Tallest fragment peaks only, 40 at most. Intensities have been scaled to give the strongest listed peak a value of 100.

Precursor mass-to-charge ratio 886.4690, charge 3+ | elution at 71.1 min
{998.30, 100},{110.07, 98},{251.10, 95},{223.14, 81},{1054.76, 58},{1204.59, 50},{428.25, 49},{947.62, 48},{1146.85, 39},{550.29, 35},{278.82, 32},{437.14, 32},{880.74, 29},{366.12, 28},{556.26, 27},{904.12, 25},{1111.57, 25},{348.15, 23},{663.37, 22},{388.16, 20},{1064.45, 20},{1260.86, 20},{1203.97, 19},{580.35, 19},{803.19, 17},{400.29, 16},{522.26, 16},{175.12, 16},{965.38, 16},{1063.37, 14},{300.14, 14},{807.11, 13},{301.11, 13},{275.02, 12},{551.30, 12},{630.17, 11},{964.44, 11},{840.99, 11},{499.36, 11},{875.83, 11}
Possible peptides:
1) HLDALLTSGHNVVGVFTQPDRPAGR: 99%
Elemental formula: C116H185N37O35; Monoisotopic mass: 2656.3834 Da; Explained intensity: 82%; Stretches of unproven order: V13-F16, T17-D20, P22-G24
Peak annotations: 175.12 = y1+, 400.29 = y4+, 556.26 = y5+, 278.82 = y5++, 499.36 = y9++, 807.11 = y15++, 875.83 = y16++, 904.12 = y17++, 947.62 = y18++, 998.30 = y19++, 1054.76 = y20++, 1111.57 = y21++, 1146.85 = y22++, 1203.97 = y23++, 803.19 = y23+++, 1260.86 = y24++, 840.99 = y24+++, 251.10 = b2+, 366.12 = b3+, 437.14 = b4+, 550.29 = b5+, 663.37 = b6+, 580.35 = b11++, 630.17 = b12++, 348.15 = b3-H2O+, 223.14 = a2+, 522.26 = a5+, 880.74 = precursor-H2O+++, 110.07 = immonium H, 551.30 = b5+ isotope

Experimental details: Organism(s): Salmonella phage SPN3US. Sample conditions: material: cells; medium: M9CA medium with glucose. The digestion used trypsin. Run on Orbitrap Fusion Lumos. Fragment tolerance: 0.5 m/z.